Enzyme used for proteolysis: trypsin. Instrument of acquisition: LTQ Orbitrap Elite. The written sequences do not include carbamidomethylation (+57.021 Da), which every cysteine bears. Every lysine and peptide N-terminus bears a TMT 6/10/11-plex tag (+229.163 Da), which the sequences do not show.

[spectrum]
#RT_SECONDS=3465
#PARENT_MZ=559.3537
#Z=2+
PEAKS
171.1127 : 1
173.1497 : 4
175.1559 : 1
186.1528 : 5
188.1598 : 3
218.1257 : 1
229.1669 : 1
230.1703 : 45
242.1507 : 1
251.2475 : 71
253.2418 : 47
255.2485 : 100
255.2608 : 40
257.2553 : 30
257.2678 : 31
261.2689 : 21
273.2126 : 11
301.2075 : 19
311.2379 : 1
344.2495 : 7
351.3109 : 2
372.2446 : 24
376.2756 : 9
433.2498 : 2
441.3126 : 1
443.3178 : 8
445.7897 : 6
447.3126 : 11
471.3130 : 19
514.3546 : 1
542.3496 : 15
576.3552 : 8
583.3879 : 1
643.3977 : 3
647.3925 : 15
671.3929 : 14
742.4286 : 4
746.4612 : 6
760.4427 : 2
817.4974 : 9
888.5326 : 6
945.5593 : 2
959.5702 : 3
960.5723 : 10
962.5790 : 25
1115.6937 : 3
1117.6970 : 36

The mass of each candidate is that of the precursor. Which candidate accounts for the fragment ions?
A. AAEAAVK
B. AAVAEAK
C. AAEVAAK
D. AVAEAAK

B, which is AAVAEAK. How many b and y ions match? 6 for A, 12 for B, 8 for C and 8 for D.

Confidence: 0.99
Annotated peaks: 230.1703: intact tag | 242.1507: internal AVA | 273.2126: a1 | 301.2075: b1 | 344.2495: a2 | 372.2446: b2 | 376.2756: y1 | 443.3178: a3 | 447.3126: y2 | 471.3130: b3 | 514.3546: a4 | 542.3496: b4 | 576.3552: y3 | 643.3977: a5 | 647.3925: y4 | 671.3929: b5 | 742.4286: b6 | 746.4612: y5 | 817.4974: y6 | 1117.6970: precursor